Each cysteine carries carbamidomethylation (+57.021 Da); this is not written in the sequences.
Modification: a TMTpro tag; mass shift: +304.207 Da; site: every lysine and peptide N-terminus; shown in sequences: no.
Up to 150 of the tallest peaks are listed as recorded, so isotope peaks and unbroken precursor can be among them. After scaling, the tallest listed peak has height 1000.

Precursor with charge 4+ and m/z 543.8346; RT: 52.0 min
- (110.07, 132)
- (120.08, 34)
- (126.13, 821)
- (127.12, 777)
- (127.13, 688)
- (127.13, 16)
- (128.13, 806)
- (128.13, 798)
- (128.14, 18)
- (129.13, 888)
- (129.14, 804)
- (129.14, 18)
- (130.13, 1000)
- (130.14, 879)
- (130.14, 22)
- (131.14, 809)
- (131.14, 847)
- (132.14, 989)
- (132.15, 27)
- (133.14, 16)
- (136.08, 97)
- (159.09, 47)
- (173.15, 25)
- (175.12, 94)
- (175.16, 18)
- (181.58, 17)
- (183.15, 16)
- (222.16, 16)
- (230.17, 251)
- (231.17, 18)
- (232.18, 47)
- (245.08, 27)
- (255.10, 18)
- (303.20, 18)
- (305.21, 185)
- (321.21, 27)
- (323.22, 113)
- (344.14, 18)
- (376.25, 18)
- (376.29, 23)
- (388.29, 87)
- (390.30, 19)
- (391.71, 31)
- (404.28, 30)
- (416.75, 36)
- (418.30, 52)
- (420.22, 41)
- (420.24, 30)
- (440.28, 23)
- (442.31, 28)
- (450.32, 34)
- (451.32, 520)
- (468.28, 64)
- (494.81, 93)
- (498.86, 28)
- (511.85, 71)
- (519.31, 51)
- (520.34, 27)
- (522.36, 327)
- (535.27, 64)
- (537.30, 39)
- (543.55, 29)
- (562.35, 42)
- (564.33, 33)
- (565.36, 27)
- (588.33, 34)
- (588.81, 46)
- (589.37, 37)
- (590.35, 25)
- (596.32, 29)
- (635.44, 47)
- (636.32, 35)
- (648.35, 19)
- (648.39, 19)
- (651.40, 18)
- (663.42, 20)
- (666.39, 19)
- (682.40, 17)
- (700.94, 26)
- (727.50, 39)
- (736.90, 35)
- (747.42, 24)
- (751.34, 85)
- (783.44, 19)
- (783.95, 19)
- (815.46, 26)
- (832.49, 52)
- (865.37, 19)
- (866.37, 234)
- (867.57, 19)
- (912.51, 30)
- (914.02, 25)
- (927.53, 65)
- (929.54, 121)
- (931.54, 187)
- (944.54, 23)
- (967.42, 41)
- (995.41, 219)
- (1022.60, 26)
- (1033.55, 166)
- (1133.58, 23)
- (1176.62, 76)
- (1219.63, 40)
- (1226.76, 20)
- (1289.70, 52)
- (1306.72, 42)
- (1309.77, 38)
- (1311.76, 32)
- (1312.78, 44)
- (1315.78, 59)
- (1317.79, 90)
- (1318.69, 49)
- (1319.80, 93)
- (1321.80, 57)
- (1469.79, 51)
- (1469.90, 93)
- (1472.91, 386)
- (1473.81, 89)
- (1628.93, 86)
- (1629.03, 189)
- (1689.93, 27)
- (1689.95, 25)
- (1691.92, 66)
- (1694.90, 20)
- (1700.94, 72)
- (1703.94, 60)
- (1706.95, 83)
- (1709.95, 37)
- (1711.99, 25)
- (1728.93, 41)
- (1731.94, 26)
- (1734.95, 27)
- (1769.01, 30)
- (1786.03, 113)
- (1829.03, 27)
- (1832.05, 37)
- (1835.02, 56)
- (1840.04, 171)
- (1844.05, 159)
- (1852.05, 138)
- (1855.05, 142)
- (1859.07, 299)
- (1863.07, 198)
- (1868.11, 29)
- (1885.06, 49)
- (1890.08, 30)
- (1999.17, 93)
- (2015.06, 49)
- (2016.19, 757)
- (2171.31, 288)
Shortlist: {"LREENTELKK": "highly likely"}
Modifications: only the fixed ones
Elemental formula: C77[13C]21H169N19[15N]6O28
Calculated monoisotopic mass: 2171.3096 Da
Precursor mass error: -0.1 ppm
Backbone bonds with an ion: 5 of 9
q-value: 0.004
Source protein: TNFAIP3-interacting protein 1 (Tnip1, Q9WUU8)
Species: Mus musculus
Neutral mass: 2171.309 Da
Marked peaks: 126.13 [reporter]; 127.12 [reporter]; 127.13 [reporter]; 127.13 [reporter]; 128.13 [reporter]; 128.13 [reporter]; 128.14 [reporter]; 129.13 [reporter]; 129.14 [reporter]; 129.14 [reporter]; 130.13 [reporter]; 130.14 [reporter]; 130.14 [reporter]; 131.14 [reporter]; 131.14 [reporter]; 132.14 [reporter]; 132.15 [reporter]; 133.14 [reporter]; 305.21 [cleaved tag]; 390.30 [a(1)]; 416.75 [b(4)++]; 418.30 [b(1)]; 442.31 [y(2)++]; 451.32 [y(1)]; 498.86 [y(3)++]; 588.81 [b(7)++]; 815.46 [b(4)-NH3]; 832.49 [b(4)]; 1176.62 [b(7)]; 1289.70 [b(8)]

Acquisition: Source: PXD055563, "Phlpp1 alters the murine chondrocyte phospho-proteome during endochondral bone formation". The material is from Mus musculus. Sample details: material: chondrocytes; extract: total protein (unenriched); fraction: 07. Protease used: trypsin. Mass spectrometer used: Orbitrap Fusion Lumos.